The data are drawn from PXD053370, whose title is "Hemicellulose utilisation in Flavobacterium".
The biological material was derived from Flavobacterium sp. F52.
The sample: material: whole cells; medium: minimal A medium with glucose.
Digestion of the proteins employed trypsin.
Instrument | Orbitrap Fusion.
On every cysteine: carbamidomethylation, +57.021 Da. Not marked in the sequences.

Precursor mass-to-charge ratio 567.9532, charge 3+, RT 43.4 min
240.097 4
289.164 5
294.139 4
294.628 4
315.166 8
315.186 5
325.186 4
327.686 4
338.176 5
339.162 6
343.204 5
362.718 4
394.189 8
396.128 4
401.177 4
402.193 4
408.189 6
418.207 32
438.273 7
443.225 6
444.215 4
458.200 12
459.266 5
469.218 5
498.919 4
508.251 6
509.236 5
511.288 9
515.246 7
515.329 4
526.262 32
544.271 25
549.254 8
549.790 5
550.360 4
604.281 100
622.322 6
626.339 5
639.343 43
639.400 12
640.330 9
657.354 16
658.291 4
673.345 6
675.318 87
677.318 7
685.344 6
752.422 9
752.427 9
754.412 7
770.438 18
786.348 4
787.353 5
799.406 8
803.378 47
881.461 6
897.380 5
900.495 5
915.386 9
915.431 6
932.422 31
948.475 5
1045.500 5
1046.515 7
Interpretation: NSLQTIIEQAWENR (secure, 99%)
PTMs: none; Chemical formula: C73H116N22O25; Monoisotopic mass: 1700.8482 Da; Intensity explained: 70%; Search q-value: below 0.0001; Precursor neutral mass: 1700.838 Da; Order not fixed by the main ion series: N1-L3, N13-R14
Peak assignments: y2 289.16; b3 315.17; y3-17 401.18; y6^2+ 402.19; y3 418.21; b4 443.23; y7-17^2+ 458.20; b5-18 526.26; b5 544.27; y4 604.28; b6-18 639.34; b6-17 640.33; b6 657.35; y5-17 658.29; y5 675.32; y11-18^2+ 685.34; b7-18 752.43; b7 770.44; y6-17 786.35; y6 803.38; b8-18 881.46; y7-17 915.39; y7 932.42; y8 1045.50